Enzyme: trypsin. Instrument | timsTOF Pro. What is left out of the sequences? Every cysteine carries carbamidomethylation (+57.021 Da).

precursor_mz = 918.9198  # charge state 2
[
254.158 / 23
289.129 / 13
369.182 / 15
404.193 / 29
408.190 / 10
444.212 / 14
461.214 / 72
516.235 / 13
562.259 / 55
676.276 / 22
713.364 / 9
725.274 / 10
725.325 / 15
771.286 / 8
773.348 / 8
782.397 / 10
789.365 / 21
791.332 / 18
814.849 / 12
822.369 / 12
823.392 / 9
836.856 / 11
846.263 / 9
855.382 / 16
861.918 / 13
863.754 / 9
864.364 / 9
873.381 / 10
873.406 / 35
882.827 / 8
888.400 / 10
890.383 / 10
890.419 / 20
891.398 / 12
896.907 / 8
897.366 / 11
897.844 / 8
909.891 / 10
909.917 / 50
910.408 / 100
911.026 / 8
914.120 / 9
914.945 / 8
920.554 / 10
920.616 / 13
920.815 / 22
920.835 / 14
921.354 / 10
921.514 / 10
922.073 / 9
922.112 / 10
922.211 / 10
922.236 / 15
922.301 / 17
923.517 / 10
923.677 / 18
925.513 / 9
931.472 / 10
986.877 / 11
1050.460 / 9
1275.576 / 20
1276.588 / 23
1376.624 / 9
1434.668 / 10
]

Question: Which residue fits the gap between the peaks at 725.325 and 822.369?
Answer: Observed 97.044, residue mass 97.053, matched to proline (P).

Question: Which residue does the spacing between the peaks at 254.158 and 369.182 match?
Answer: Observed difference: 115.024. Matching residue: aspartate (D). Residue mass: 115.027.

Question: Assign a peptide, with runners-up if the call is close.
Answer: RPDFCLEPPYTGPCK
Confidence: 0.99

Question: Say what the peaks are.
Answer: 404.193 (y(3)+) | 461.214 (y(4)+) | 562.259 (y(5)+) | 725.325 (y(6)+) | 822.369 (y(7)+) | 254.158 (b(2)+) | 369.182 (b(3)+) | 676.276 (b(5)+) | 789.365 (b(6)+) | 1275.576 (b(10)+) | 1376.624 (b(11)+) | 289.129 (y(2)-H2O+) | 516.235 (y(9)-NH3++) | 836.856 (b(14)-H2O++) | 909.917 (precursor-H2O++) | 910.408 (precursor-NH3++) | 1276.588 (b(10)+ isotope)

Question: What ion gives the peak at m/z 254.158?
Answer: The ion observed at m/z 254.158 is b(2)+. It represents the first 2 residues (RP), charge 1+.

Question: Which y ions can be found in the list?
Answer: y3, y4, y5, y6 and y7.

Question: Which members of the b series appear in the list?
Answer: b2, b3, b5, b6, b10 and b11.